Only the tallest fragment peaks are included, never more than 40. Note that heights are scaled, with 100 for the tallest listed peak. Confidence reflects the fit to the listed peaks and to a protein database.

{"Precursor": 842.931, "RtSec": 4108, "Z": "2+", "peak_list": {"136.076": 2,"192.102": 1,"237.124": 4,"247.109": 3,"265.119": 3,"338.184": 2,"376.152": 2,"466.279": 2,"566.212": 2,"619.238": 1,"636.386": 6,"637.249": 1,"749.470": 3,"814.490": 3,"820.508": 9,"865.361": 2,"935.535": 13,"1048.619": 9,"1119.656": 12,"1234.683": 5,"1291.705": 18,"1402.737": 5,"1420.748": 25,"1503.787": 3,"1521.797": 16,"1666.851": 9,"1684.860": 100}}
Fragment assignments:
338.184 y2
466.279 y3
636.386 y5
749.470 y6
820.508 y7
935.535 y8
1048.619 y9
1119.656 y10
1234.683 y11
1291.705 y12
1420.748 y13
1521.797 y14
265.119 b2
566.212 b5
637.249 b6
865.361 b8
1503.787 b14
1402.737 y13-H2O
247.109 b2-H2O
376.152 b3-H2O
619.238 b6-H2O
237.124 a2
1684.860 prec
136.076 imm Y
Candidates, best first:
  YTEGDALDALGLKRY - confident, 99%
Modifications: none; Molecular formula: C75H117N19O25; Calculated mass: 1683.8468 Da; Protein: DNA-directed RNA polymerases I, II, and III subunit RPABC5 (POLR2L, P62875); Position in protein: 29-43; Organism: Homo sapiens

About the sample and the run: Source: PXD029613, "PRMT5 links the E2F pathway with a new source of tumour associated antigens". Organism: Homo sapiens. Sample details: strain: HCT116; material: colon cancer cells. The spectra come from peptides that were not subjected to protease digestion. MS used: Orbitrap Fusion Lumos.